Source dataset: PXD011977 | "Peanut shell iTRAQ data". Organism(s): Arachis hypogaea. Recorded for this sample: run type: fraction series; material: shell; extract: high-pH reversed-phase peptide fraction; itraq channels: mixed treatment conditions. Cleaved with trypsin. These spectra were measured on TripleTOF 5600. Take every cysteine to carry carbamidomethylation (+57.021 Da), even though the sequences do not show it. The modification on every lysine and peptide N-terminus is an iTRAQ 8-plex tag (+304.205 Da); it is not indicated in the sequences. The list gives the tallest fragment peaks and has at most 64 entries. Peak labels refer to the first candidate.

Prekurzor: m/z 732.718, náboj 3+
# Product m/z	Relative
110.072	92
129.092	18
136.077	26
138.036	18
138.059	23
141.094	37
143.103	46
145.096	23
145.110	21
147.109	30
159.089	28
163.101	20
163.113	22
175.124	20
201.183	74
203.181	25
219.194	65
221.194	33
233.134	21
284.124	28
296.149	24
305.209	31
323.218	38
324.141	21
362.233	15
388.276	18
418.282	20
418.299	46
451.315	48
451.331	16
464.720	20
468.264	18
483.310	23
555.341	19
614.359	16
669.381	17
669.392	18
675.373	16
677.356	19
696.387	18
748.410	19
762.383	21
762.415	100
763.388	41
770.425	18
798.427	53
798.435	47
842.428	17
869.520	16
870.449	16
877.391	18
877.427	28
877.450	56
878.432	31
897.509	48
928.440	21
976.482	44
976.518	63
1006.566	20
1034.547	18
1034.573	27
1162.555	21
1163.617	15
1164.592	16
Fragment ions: y7 (762.415) | Imm-H (110.072) | y9 (976.518) | b5 (897.509) | b4 (798.435) | b1 (418.299) | y8 M+1 (878.432) | Imm-W (159.089) | y8 (877.427) | b6 (1034.573) | a6 (1006.566) | b3 (669.392) | y6 (675.373) | a5 (869.520)
Peptide: IHNEVHWVN[+0.9840]SVVSNTR
Assignment confidence: 0.95
Alternatives: none found
Molecular formula: C89[13C]7H150N29[15N]O29
Cleavages seen: 9 of 15
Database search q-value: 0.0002
From protein: Protein SIEVE ELEMENT OCCLUSION B (Ahy_A09g043248, A0A445BHW9)
Position in protein: 456-471
Species: Arachis hypogaea
Neutral mass: 2195.132 Da
Order not shown by the fragments: H2-N3, V11-R16